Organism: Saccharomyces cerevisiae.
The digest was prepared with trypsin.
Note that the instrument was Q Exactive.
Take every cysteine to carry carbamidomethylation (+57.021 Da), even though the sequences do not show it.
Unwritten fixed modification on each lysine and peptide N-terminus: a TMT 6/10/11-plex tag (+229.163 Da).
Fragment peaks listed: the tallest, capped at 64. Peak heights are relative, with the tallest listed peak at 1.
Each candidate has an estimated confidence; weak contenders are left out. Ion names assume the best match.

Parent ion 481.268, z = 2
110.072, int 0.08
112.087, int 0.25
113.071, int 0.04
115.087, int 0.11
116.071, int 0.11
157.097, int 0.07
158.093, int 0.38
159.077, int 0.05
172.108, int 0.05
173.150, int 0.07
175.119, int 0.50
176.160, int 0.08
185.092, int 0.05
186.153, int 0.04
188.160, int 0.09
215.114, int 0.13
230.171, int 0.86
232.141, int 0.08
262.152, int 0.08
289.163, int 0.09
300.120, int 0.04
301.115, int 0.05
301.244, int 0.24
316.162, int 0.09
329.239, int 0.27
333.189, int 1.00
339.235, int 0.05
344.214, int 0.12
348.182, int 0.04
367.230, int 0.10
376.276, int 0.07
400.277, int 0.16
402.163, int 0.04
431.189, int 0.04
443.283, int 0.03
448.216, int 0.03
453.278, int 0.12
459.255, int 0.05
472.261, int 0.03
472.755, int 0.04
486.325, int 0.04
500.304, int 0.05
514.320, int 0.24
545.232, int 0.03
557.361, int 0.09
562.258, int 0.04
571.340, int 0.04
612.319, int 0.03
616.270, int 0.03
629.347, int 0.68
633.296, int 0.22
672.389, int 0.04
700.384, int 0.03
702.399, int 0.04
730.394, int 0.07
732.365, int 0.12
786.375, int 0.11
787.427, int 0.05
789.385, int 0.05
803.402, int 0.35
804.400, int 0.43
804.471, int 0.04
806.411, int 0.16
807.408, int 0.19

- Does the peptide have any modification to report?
  The answer is no.

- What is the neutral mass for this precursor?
  Computed: 960.521 Da. Method: (m/z − 1.00728) × 2.

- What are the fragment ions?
  y1 at 175.119 | y2 at 232.141 | y3 at 333.189 | y4 at 448.216 | y5 at 562.258 | y6 at 633.296 | b1 at 329.239 | b2 at 400.277 | b3 at 514.320 | b4 at 629.347 | b5 at 730.394 | y1-NH3 at 158.093 | y2-NH3 at 215.114 | y3-NH3 at 316.162 | y4-NH3 at 431.189 | y5-NH3 at 545.232 | y6-NH3 at 616.270 | b4-NH3 at 612.319 | a1 at 301.244 | a3 at 486.325 | a5 at 702.399 | precursor-H2O++ at 472.261 | precursor-NH3++ at 472.755 | internal TG at 159.077 | internal AND at 301.115 | internal ANDT at 402.163 | R-NH3 immonium at 112.087 | cleaved tag at 230.171

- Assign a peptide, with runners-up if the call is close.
  VANDTGR
Chance of being right: 99%

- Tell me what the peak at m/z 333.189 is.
  Identity of m/z 333.189: y3 - the last 3 residues (TGR), charge 1+.

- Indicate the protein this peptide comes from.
  Acetolactate synthase catalytic subunit, mitochondrial (ILV2, P07342), residues 483 to 489.

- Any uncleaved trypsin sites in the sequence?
  There are none.

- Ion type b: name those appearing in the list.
  b1, b2, b3, b4 and b5.